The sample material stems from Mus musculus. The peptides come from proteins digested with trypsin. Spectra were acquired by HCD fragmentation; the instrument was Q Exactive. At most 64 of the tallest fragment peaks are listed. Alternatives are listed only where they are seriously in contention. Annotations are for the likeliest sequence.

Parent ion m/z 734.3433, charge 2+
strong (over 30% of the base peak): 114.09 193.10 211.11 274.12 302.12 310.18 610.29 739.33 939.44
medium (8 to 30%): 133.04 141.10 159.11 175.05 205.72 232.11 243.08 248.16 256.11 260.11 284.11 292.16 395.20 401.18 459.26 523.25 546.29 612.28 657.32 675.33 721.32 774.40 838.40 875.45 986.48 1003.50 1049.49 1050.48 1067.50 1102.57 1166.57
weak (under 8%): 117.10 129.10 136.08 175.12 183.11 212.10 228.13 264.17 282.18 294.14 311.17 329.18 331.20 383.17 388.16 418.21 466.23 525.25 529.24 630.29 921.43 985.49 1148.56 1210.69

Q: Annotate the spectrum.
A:
248.16  y2 +TK
395.20  y3 +M(ox)
466.23  y4 +A
523.25  y5 +G
610.29  y6 +S
739.33  y7 +E
838.40  y8 +V
939.44  y9 +T
1067.50  y10 +Q
1166.57  y11 +V
302.12  b2 +(ac)-VC(cam)
401.18  b3 +V
529.24  b4 +Q
630.29  b5 +T
129.10  y1-H2O
331.20  y3-CH4SO
459.26  y5-CH4SO
546.29  y6-CH4SO
675.33  y7-CH4SO
721.32  y7-H2O
774.40  y8-CH4SO
875.45  y9-CH4SO
921.43  y9-H2O
1003.50  y10-CH4SO
1049.49  y10-H2O
1050.48  y10-NH3
525.25  y10-H2O++
1102.57  y11-CH4SO
1148.56  y11-H2O
284.11  b2-H2O
383.17  b3-H2O
612.28  b5-H2O
114.09  a1
274.12  a2
228.13  internal-VQ
232.11  internal-C(cam)V-CO
260.11  internal-C(cam)V
311.17  internal-VQT-H2O
329.18  internal-VQT
388.16  internal-C(cam)VQ
133.04  imm. C(cam)

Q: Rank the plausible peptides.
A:
#1 (ac)-VC(cam)VQTVESGAM(ox)TK: probable, 85%
#2 something else: outside chance, 15%

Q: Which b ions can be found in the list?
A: b2, b3, b4 and b5.

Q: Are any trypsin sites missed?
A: The peptide contains none.

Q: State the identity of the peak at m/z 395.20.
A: What appears at m/z 395.20 is y3, namely the last 3 residues (MTK), charge 1+.